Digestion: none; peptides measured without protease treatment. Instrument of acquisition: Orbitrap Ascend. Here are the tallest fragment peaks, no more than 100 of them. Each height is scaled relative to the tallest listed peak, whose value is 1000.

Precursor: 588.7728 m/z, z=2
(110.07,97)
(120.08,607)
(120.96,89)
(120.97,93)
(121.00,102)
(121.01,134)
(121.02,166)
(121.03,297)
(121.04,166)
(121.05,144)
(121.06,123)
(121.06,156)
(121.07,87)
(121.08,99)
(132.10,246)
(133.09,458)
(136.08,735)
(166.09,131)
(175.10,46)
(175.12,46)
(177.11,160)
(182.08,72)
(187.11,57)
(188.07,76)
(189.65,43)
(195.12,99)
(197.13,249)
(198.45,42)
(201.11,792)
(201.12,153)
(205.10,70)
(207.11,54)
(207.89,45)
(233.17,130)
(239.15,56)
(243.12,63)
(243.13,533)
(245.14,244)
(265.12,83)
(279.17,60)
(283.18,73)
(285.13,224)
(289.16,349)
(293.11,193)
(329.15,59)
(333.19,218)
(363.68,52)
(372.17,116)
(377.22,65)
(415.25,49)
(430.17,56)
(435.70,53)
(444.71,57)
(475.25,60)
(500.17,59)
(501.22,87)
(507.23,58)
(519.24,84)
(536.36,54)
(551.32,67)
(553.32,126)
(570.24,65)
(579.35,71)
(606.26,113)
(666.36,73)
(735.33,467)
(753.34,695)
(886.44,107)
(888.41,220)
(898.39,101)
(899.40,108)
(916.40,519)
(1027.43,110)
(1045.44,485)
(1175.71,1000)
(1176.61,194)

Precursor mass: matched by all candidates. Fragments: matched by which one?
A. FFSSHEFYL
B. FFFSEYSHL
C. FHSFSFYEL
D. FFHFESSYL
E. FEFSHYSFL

C

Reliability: 99%
Fragment annotation:
ion	m/z
y1	132.10
b2	285.13
b3	372.17
b4	519.24
b5	606.26
b6	753.34
b7	916.40
b8	1045.44
y2-H2O	243.13
b4-H2O	501.22
b6-H2O	735.33
b7-H2O	898.39
b8-H2O	1027.43
a7	888.41
imm(H)	110.07
imm(F)	120.08
imm(Y)	136.08